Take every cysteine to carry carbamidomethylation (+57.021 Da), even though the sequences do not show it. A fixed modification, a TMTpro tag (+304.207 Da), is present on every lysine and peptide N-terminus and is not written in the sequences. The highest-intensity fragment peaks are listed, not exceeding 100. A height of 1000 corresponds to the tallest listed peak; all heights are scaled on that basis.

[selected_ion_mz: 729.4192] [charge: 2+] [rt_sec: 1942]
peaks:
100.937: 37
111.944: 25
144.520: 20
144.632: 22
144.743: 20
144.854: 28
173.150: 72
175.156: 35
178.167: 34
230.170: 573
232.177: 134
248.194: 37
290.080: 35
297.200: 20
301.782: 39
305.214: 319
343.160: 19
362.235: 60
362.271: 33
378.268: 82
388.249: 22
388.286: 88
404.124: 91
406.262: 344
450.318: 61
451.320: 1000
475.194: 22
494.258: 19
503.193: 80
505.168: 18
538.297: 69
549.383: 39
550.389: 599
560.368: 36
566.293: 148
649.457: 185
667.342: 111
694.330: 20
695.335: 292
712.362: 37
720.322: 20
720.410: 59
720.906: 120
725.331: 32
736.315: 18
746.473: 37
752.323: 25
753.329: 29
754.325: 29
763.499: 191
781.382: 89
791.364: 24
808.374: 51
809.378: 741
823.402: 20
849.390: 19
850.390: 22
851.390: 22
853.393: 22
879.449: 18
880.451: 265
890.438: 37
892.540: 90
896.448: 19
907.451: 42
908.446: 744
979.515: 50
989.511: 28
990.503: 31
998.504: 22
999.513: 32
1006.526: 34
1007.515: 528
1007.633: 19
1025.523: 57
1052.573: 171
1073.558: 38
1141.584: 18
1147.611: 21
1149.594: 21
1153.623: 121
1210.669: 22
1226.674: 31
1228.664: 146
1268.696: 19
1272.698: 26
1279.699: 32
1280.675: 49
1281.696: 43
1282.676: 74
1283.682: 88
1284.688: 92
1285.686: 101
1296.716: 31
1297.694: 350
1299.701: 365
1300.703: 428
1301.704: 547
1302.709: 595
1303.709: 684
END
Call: TCENVVK - 99%
Calculated monoisotopic mass: 1456.8205 Da
Explained intensity: 52%
Bonds covered: 6 of 6
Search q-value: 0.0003
Precursor neutral mass: 1456.824 Da
Labelled peaks:
* 451.320 = y1+
* 908.446 = b5+
* 809.378 = b4+
* 550.389 = y2+
* 1007.515 = b6+
* 406.262 = b1+
* 305.214 = tag ion
* 695.335 = b3+
* 880.451 = a5+
* 763.499 = y4+
* 649.457 = y3+
* 1052.573 = y6+
* 566.293 = b2+
* 720.906 = p-NH3++
* 667.342 = a3+
* 404.124 = int(CEN)
* 892.540 = y5+
* 781.382 = a4+
* 378.268 = a1+
* 503.193 = int(CENV)
* 538.297 = a2+
* 720.410 = p-H2O++
* 979.515 = a6+
* 746.473 = y4-NH3+
* 890.438 = b5-H2O+
* 290.080 = int(CE)
* 989.511 = b6-H2O+
* 791.364 = b4-H2O+
* 343.160 = int(ENV)

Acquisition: The sample under study is from Arabidopsis thaliana. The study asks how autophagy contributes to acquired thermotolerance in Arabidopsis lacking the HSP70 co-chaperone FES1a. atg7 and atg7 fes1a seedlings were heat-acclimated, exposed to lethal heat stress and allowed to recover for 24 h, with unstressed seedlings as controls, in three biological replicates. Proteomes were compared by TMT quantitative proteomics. The sample: material: seedlings; medium: MS solid medium. Digest: trypsin. Acquired on Q Exactive HF with HCD.